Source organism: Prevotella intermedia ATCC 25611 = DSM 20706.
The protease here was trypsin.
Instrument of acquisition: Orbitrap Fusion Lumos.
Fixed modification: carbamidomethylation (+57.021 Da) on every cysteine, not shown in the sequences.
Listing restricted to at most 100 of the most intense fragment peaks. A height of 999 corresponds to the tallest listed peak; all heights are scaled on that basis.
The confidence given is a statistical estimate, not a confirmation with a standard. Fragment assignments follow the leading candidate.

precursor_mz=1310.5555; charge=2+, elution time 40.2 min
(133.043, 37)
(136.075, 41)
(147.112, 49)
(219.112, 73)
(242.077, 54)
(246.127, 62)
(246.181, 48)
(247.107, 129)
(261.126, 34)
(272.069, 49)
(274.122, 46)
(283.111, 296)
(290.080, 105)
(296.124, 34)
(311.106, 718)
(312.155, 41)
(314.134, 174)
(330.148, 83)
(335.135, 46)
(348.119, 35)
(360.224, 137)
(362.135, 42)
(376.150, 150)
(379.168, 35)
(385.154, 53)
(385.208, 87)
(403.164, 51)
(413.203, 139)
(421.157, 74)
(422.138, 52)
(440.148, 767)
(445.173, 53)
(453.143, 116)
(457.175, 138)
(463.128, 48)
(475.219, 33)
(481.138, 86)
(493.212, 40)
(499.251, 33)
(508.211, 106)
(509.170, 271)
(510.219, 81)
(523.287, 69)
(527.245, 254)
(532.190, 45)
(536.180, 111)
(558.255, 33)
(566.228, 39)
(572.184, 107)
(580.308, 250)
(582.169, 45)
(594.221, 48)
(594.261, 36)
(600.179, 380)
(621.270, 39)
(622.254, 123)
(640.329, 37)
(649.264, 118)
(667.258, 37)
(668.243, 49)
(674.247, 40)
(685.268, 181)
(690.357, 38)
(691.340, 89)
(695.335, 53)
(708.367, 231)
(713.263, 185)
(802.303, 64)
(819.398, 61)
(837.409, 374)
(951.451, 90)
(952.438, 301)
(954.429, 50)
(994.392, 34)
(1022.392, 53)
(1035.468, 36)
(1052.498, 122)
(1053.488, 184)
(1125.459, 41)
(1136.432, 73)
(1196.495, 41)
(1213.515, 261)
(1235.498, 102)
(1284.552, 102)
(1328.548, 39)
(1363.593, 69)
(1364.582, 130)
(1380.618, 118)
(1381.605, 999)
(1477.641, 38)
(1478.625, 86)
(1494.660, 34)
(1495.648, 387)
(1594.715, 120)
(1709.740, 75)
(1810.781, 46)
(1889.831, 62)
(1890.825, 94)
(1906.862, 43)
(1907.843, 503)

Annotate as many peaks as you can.
- y1, 147.112
- y2, 246.181
- y3, 360.224
- y4, 523.287
- y5, 580.308
- y6, 708.367
- y7, 837.409
- y8, 952.438
- y9, 1053.488
- y10, 1213.515
- y11, 1284.552
- y12, 1381.605
- y13, 1495.648
- y14, 1594.715
- y15, 1709.740
- y16, 1810.781
- y17, 1907.843
- y17^2, 954.429
- b2, 311.106
- b3, 440.148
- b4, 600.179
- b5, 713.263
- b9, 1125.459
- y6-17, 691.340
- y7-18, 819.398
- y9-18, 1035.468
- y10-17, 1196.495
- y12-18, 1363.593
- y12-17, 1364.582
- y13-18, 1477.641
- y13-17, 1478.625
- y17-18, 1889.831
- y17-17, 1890.825
- b2-64, 247.107
- b3-64, 376.150
- b3-18, 422.138
- b4-64, 536.180
- b4-18, 582.169
- b5-64, 649.264
- a2, 283.111
- a4, 572.184
- a5, 685.268
- internal CL-28, 246.127
- internal EC-18, 272.069
- internal CL, 274.122
- internal EC, 290.080
- internal PTD-18, 296.124
- internal PTD, 314.134
- internal GYN, 335.135
- internal ECL-18, 385.154
- internal ECL, 403.164
- internal PTDV, 413.203
- internal YEC, 453.143
- internal PTDVN, 527.245
- internal YECL, 566.228
- internal PACTN[Deamidated]E, 674.247
- imm C(cam), 133.043
- imm Y, 136.075

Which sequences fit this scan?
M[Oxidation]YECLPTDVNPACTN[Deamidated]EQGYNVK
Reliability: high, 99%

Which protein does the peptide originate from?
RagB/SusD family nutrient uptake outer membrane protein (CTM59_05200, A0A2M8TNH9), residues 164 to 185; number of other genes with the same peptide: 3.

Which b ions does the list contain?
b2, b3, b4, b5 and b9.

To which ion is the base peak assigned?
At m/z 1381.605: y12, corresponding to the last 12 residues (PACTNEQGYNVK), charge 1+.

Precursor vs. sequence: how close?
The computed m/z is 1310.5536; the error is therefore +1.4 ppm.